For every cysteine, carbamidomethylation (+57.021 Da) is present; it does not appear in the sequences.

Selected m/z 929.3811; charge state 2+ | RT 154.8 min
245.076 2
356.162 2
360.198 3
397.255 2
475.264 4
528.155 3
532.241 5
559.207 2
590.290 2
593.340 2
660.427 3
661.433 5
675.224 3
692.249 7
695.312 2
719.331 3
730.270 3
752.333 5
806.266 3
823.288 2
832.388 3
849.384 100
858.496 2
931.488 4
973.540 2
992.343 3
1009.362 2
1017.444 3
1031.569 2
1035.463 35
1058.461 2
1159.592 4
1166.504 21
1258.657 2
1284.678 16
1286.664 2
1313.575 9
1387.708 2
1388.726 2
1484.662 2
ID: DEEGNFMWPGYGDNAR
Confidence: very high, 99%
Lower-ranked matches: none close
Mods: none | Error: +2.8 ppm | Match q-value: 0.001 | Source protein: Phosphoenolpyruvate carboxykinase [GTP] (pckG, A0A0V8RYG4) | Stretches of unproven order: D1-E2, E3-N5, G12-D13, N14-R16
Ion assignments:
245.076 2 b2
356.162 2 ?
360.198 3 y3
397.255 2 ?
475.264 4 ?
528.155 3 b5-NH3
532.241 5 y5
559.207 2 ?
590.290 2 ?
593.340 2 ?
660.427 3 ?
661.433 5 ?
675.224 3 b6-NH3
692.249 7 b6
695.312 2 y6
719.331 3 ?
730.270 3 ?
752.333 5 y7
806.266 3 b7-NH3
823.288 2 b7
832.388 3 ?
849.384 100 y8
858.496 2 ?
931.488 4 ?
973.540 2 ?
992.343 3 b8-NH3
1009.362 2 b8
1017.444 3 y9-H2O
1031.569 2 ?
1035.463 35 y9
1058.461 2 ?
1159.592 4 ?
1166.504 21 y10
1258.657 2 ?
1284.678 16 ?
1286.664 2 ?
1313.575 9 y11
1387.708 2 ?
1388.726 2 ?
1484.662 2 ?

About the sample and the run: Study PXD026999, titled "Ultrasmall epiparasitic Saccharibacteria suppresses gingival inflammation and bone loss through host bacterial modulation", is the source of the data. Origin (species): Schaalia odontolytica. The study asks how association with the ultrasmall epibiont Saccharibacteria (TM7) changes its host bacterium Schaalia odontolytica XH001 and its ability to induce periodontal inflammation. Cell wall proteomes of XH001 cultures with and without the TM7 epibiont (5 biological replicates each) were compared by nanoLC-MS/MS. Sample conditions: material: cell wall; medium: brain heart infusion (BHI) broth; time: 24 h growth; extract: mutanolysin-released cell wall proteins. Digestion was done with trypsin. Data were collected on Orbitrap Fusion.